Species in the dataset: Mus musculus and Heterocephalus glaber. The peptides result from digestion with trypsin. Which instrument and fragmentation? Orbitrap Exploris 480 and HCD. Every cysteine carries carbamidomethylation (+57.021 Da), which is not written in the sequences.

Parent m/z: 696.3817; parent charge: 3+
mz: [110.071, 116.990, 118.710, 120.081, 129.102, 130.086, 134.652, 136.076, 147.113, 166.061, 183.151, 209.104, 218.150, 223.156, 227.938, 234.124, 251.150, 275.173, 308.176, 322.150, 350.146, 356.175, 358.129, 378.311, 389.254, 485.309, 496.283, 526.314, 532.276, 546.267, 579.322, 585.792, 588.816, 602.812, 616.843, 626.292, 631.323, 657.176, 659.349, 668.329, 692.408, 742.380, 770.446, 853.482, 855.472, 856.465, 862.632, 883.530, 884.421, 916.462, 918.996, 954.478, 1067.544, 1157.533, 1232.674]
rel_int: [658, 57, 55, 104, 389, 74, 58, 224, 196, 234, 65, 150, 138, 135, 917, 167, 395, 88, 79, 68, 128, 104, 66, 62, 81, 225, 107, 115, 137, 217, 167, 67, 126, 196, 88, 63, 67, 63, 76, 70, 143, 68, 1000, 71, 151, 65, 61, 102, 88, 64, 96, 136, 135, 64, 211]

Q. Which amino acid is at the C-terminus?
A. That is lysine (K).

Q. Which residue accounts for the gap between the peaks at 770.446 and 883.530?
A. Delta = 113.084; match: leucine or isoleucine (L/I) (residue mass 113.084).

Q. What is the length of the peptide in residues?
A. The peptide is 19 residues long.

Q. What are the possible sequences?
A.
1) IHGASLLYPDHIPTSPLQK (confidence 0.99)

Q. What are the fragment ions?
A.
ion	m/z
y1 +K	147.11
y2 +Q	275.17
y4 +PL	485.31
y7 +PTS	770.45
y8 +I	883.53
y11 +PDH	1232.67
y11²⁺	616.84
y17²⁺	919.00
b2 +IH	251.15
b3 +G	308.18
b6 +ASL	579.32
b7 +L	692.41
b8 +Y	855.47
b10 +PD	1067.54
b11²⁺ +H	602.81
b12²⁺ +I	659.35
y1-H2O	129.10
y1-NH3	130.09
a2	223.16
int(PDH)	350.15
immonium H	110.07
immonium Y	136.08

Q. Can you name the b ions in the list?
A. b2, b3, b6, b7, b8, b10, b11 and b12.

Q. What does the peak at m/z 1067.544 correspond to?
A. That's b10 at m/z 1067.544, in other words the first 10 residues (IHGASLLYPD), charge 1+.

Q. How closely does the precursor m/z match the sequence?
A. Referenced to the computed m/z of 696.3810, the error is +1.0 ppm.